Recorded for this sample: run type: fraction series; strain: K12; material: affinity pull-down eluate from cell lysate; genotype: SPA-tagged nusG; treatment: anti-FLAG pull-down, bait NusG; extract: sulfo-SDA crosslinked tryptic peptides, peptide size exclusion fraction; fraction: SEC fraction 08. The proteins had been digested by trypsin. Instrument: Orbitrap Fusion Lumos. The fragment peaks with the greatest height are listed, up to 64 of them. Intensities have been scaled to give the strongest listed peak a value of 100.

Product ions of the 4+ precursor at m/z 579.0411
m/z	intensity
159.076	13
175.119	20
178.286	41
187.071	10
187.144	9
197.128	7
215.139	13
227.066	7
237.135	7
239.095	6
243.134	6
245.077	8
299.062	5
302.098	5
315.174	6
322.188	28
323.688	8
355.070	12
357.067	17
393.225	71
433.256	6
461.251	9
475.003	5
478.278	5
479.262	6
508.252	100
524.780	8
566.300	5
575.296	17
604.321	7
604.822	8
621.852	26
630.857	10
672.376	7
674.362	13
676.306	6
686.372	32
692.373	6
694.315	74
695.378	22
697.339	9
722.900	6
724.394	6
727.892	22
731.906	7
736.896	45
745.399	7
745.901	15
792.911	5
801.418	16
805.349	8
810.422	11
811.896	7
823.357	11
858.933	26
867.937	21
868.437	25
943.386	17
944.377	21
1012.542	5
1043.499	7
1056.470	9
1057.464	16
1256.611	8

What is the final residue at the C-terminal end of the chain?
Arginine, i.e. R.

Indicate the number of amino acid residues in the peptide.
A total of 20 residues.

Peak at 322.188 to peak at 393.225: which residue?
Here the gap is 71.037, a match for alanine (A) with its residue mass of 71.037.

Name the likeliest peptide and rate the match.
ELVHNVALRVEETEDADAFR, almost certain

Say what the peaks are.
159.076 internal-DA-CO | 175.119 y1 | 187.071 internal-DA | 215.139 a2 | 227.066 internal-ED-H2O | 237.135 internal-VH | 243.134 b2 | 245.077 internal-ED | 302.098 internal-DAD | 322.188 y2 | 393.225 y3 | 461.251 b4-H2O | 479.262 b4 | 508.252 y4 | 575.296 b5-H2O | 621.852 b11-H2O^2 | 630.857 b11^2 | 674.362 b6-H2O | 676.306 y6-H2O | 686.372 b12-H2O^2 | 692.373 b6 | 694.315 y6 | 695.378 b12^2 | 736.896 b13-H2O^2 | 745.399 b7-H2O | 745.901 b13^2 | 801.418 b14-H2O^2 | 805.349 y7-H2O | 810.422 b14^2 | 823.357 y7 | 858.933 b15-H2O^2 | 867.937 b15^2 | 868.437 b15^2+i

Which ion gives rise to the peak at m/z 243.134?
The peak at m/z 243.134 is the ion b2, which here means the first 2 residues (EL), charge 1+.

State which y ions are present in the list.
y1, y2, y3, y4, y6 and y7.

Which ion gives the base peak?
The peak at m/z 508.252 is y4: the last 4 residues (DAFR), charge 1+.